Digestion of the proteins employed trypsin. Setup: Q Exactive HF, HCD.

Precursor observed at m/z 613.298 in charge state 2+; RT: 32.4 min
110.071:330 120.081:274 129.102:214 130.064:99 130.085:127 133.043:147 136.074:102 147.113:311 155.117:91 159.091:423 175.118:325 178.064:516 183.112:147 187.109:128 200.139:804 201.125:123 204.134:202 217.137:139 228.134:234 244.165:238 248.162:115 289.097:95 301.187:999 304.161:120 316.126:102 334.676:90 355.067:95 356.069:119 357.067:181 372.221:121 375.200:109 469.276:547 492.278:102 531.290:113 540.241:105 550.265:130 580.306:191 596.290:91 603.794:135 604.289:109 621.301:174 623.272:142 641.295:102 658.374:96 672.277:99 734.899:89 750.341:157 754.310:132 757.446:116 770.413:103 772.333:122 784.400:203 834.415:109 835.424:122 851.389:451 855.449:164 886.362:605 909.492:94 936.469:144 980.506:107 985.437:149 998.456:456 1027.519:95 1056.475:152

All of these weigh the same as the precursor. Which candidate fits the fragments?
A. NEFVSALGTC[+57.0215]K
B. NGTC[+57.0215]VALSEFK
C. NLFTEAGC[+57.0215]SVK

Answer: C (NLFTEAGC[+57.0215]SVK).

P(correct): 0.99
Fragment annotation: imm F = 120.081 | y1-H2O+ = 129.102 | y1-NH3+ = 130.085 | imm C(cam) = 133.043 | y1+ = 147.113 | a2+ = 200.139 | b2+ = 228.134 | internal AGC[+57.0215] = 289.097 | b3+ = 375.200 | y5+ = 550.265 | p-H2O++ = 604.289 | y6+ = 621.301 | y7+ = 750.341 | y8+ = 851.389 | y9+ = 998.456
Probably mixed in: DVTHSTMNVAWEPAPGK (3+), giving y2+ = 204.134 | y3+ = 301.187 | y4+ = 372.221 | y5+ = 469.276 | b5+ = 540.241 | y7+ = 784.400 | b9+ = 985.437 | b10+ = 1056.475